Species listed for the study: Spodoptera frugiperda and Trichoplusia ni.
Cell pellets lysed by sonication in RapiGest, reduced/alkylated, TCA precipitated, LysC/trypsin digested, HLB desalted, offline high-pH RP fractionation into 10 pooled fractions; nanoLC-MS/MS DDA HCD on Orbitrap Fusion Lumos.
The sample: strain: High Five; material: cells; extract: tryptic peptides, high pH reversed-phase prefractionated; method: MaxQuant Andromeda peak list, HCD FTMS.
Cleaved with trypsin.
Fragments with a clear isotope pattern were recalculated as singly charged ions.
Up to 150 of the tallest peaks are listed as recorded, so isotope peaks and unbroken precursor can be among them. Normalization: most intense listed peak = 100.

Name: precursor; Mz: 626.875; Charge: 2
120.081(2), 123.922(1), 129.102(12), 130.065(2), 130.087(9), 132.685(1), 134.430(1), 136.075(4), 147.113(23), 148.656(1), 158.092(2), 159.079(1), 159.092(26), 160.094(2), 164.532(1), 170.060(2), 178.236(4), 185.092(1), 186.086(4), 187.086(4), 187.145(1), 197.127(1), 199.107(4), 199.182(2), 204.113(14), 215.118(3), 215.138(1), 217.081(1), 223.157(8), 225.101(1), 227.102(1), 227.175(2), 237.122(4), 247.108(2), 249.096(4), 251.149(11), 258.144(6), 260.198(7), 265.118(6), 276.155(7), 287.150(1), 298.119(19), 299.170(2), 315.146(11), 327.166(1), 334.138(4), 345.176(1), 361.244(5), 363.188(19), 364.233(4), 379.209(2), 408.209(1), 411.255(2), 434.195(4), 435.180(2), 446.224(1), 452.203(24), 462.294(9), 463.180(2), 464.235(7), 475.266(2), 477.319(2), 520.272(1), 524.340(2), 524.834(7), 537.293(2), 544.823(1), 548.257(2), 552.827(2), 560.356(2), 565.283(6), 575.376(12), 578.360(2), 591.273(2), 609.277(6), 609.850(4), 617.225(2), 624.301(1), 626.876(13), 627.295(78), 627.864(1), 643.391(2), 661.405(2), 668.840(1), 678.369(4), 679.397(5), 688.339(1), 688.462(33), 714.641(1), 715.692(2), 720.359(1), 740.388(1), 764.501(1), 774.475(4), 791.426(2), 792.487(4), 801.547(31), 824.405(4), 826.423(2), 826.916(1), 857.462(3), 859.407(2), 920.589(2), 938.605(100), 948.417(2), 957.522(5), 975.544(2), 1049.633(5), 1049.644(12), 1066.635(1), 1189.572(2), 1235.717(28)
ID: WQHIILTTLK (0.99)
PTMs: none | Formula: C60H97N15O14 | Backbone bonds with an ion: 8 of 9 | Species: Trichoplusia ni | Order not fixed by the main ion series: W1-Q2
Fragment ions:
147.113 → y1
260.198 → y2
361.244 → y3
462.294 → y4
575.376 → y5
688.462 → y6
801.547 → y7
938.605 → y8
315.146 → b2
452.203 → b3
565.283 → b4
678.369 → b5
129.102 → y1-H2O
130.087 → y1-NH3
920.589 → y8-H2O
1049.633 → y9-NH3
524.834 → y9-H2O(2+)
298.119 → b2-NH3
434.195 → b3-H2O
435.180 → b3-NH3
548.257 → b4-NH3
975.544 → b8-H2O
544.823 → b9-H2O(2+)
287.150 → a2
537.293 → a4
626.876 → precursor(2+)
187.145 → internal LT-CO
197.127 → internal LT-H2O
199.182 → internal II-CO
215.138 → internal LT
223.157 → internal HI-CO
227.175 → internal II
251.149 → internal HI
364.233 → internal HII
379.209 → internal QHI
477.319 → internal HIIL
159.092 → imm. W
160.094 → imm. W M+1